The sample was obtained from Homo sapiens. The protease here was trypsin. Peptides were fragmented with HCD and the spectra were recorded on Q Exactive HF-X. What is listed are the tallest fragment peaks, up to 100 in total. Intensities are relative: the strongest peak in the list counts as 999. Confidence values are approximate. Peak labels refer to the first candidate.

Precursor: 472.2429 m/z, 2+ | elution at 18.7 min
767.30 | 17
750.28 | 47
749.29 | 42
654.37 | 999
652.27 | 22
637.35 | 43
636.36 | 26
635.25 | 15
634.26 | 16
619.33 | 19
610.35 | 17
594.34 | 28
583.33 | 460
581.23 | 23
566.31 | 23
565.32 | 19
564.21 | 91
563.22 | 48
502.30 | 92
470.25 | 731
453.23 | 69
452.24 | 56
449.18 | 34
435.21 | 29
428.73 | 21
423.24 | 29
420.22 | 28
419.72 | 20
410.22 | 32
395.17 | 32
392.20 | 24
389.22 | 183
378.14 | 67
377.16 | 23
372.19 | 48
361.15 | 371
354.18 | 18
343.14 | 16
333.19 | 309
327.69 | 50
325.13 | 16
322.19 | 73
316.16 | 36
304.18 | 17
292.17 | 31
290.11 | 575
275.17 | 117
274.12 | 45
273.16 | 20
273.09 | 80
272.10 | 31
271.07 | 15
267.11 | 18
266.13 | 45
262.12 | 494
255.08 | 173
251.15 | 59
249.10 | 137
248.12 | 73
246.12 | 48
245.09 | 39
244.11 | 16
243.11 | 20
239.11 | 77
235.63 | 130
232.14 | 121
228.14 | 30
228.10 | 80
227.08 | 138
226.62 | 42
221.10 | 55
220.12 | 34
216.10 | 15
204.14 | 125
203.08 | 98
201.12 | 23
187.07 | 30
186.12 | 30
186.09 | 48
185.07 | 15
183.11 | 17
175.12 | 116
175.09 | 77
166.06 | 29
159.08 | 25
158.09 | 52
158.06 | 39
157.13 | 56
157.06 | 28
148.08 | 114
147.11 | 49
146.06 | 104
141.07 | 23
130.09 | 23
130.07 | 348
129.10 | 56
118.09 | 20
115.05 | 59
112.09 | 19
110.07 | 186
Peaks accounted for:
m/z 175.12: y1+ +R
m/z 232.14: y2+ +G
m/z 333.19: y3+ +T
m/z 470.25: y4+ +H
m/z 235.63: y4++
m/z 583.33: y5+ +I
m/z 292.17: y5++
m/z 654.37: y6+ +A
m/z 327.69: y6++
m/z 428.73: y7++ +W(ox)
m/z 290.11: b2+ +SW(ox)
m/z 361.15: b3+ +A
m/z 158.09: y1-NH3+
m/z 316.16: y3-NH3+
m/z 452.24: y4-H2O+
m/z 453.23: y4-NH3+
m/z 226.62: y4-H2O++
m/z 565.32: y5-H2O+
m/z 566.31: y5-NH3+
m/z 636.36: y6-H2O+
m/z 419.72: y7-H2O++
m/z 272.10: b2-H2O+
m/z 343.14: b3-H2O+
m/z 262.12: a2+
m/z 141.07: TG-H2O internal
m/z 159.08: TG internal
m/z 221.10: HT-H2O internal
m/z 239.11: HT internal
m/z 246.12: W(ox)A-CO internal
m/z 251.15: IH internal
m/z 274.12: W(ox)A internal
m/z 322.19: AIH internal
m/z 423.24: AIHT internal
m/z 110.07: H immonium
m/z 112.09: R-NH3 immonium
Hits:
  SW(ox)AIHTGR, 0.90
Modified residues: oxidation on W2; Share of listed intensity explained: 61%; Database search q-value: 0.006; Protein: Interferon regulatory factor 1 (IRF1, P10914); Position in protein: 57-64; Organism: Homo sapiens; Measured neutral mass: 942.471 Da; Residues the ladder does not order: none